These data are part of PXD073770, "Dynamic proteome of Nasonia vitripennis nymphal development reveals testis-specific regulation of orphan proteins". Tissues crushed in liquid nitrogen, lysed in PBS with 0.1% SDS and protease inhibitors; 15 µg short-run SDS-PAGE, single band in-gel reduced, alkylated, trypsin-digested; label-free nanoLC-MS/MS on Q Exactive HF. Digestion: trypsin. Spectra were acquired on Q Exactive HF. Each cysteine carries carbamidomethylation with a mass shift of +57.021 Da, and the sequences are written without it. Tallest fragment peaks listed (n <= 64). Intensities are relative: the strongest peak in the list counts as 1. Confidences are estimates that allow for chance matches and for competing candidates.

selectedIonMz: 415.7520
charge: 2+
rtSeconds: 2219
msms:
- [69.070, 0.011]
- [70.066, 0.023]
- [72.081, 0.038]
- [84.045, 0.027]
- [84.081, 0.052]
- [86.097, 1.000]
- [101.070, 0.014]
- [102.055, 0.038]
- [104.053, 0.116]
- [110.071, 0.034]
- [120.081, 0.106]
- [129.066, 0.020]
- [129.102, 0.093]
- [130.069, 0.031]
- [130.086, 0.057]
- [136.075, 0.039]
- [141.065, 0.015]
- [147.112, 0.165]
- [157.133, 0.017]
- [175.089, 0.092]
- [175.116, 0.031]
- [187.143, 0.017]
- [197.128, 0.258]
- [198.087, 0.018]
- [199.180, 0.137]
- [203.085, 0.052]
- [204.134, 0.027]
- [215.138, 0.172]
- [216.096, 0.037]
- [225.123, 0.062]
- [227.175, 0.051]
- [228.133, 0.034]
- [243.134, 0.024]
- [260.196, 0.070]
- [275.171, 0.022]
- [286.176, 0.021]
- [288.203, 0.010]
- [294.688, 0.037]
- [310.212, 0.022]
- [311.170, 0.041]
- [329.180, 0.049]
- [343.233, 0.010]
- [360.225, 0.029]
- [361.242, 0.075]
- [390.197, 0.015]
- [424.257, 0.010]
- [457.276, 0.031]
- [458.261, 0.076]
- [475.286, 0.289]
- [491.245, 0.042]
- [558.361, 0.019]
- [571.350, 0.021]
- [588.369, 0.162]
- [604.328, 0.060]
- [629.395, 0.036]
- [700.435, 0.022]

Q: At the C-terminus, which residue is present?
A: Lysine, i.e. K.

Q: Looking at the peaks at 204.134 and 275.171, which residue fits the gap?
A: The distance between the peaks is 71.037, which fits the residue mass of alanine (A), 71.037.

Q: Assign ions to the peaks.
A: {"84.081": "immonium K-NH3", "86.097": "immonium L/I", "129.102": "y1-H2O", "130.086": "y1-NH3", "147.112": "y1", "199.180": "a2", "204.134": "y2", "227.175": "b2", "275.171": "y3", "390.197": "y4", "491.245": "y5", "604.328": "y6"}

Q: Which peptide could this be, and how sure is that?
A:
#1 LLITDAGK: 0.98

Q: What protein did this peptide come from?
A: Uncharacterized protein (A0A7M7GLF6), residues 270 to 277.

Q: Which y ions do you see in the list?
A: y1, y2, y3, y4, y5 and y6.